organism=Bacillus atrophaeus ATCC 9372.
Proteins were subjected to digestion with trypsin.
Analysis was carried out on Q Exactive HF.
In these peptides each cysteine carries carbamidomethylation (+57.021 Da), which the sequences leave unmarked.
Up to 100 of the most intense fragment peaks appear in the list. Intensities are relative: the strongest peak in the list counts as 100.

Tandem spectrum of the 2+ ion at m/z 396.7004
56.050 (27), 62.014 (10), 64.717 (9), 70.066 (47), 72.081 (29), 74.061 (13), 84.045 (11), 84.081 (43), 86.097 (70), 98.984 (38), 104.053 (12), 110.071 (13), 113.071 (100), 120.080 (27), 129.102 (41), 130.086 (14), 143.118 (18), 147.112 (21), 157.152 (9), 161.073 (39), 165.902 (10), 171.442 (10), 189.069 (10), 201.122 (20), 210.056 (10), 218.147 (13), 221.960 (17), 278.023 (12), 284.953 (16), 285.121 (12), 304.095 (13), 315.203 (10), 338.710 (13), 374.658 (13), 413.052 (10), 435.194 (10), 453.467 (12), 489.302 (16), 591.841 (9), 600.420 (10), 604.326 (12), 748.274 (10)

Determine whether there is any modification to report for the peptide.
No, none to report.

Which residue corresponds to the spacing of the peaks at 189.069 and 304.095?
A gap of 115.026 fits aspartate (D), residue mass 115.027.

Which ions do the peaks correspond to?
mz,ion
74.061,Imm-T
84.081,Imm-K-NH3
86.097,Imm-L/I
104.053,Imm-M
129.102,y1-H2O
130.086,y1-NH3
147.112,y1
161.073,a2
189.069,b2
201.122,y2-NH3
218.147,y2
304.095,b3
489.302,y5
604.326,y6

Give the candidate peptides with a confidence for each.
GMDIGTAK
Est. probability: 0.99
Not ruled out: n/a